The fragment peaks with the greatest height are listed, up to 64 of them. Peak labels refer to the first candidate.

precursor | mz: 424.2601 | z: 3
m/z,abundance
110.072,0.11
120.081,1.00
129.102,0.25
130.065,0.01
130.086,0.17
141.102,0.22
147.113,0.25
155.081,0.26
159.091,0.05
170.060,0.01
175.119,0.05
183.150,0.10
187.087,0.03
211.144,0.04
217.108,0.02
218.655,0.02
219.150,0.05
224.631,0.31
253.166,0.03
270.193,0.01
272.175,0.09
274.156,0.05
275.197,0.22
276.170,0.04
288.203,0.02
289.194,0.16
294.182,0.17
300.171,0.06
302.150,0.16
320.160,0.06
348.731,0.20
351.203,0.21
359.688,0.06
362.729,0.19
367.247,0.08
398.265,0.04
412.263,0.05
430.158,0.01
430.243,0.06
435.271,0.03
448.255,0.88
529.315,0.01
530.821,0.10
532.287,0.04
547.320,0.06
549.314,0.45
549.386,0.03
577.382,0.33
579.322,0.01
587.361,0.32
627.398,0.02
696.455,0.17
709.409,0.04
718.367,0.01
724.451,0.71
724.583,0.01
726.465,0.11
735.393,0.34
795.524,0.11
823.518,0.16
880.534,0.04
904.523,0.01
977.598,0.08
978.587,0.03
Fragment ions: 147.113 [y1]; 294.182 [y2]; 351.203 [y3]; 448.255 [y4]; 224.631 [y4^2]; 547.320 [y5]; 904.523 [y8]; 530.821 [y9^2]; 587.361 [y10^2]; 211.144 [b2]; 367.247 [b3]; 577.382 [b5]; 289.194 [b5^2]; 724.451 [b6]; 362.729 [b6^2]; 823.518 [b7]; 412.263 [b7^2]; 977.598 [b9]; 129.102 [y1-H2O]; 130.086 [y1-NH3]; 276.170 [y2-H2O]; 430.243 [y4-H2O]; 175.119 [b3-H2O^2]; 183.150 [a2]; 549.386 [a5]; 696.455 [a6]; 795.524 [a7]; 155.081 [internal PG]; 270.193 [internal IR]; 302.150 [internal PGF]; 120.081 [imm. F]
Top candidate: PIRPLFVPGFK (prob. 99%)
PTMs: none; Formula: C64H99N15O12; Precursor mass error: -1.0 ppm; Explained intensity: 72%; Order taken from the database: P4-L5

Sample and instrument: Organism: Paracoccus denitrificans SD1. Sample details: material: cells. Peptides were produced with trypsin as the protease. Fragment spectra were generated by HCD and measured on Orbitrap Exploris 480.